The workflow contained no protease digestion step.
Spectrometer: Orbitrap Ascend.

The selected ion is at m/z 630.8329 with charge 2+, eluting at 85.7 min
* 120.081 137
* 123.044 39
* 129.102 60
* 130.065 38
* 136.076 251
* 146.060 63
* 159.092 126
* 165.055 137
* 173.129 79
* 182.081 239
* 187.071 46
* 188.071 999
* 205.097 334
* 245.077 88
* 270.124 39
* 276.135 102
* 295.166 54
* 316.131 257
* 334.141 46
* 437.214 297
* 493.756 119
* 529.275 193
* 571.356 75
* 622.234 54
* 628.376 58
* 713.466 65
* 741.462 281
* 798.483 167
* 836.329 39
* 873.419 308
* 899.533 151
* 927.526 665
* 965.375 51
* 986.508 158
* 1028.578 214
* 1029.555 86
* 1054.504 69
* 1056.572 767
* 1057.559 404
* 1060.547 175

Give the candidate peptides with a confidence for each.
TVRTLGLGEEW - 0.99

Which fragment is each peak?
imm(W)	159.092
a(2)	173.129
internal-GE	187.071
y(1)	205.097
y(2)-H2O	316.131
y(2)	334.141
b(5)	571.356
b(6)	628.376
a(7)	713.466
b(7)	741.462
b(8)	798.483
a(9)	899.533
b(9)	927.526
a(10)	1028.578
b(10)	1056.572
y(9)	1060.547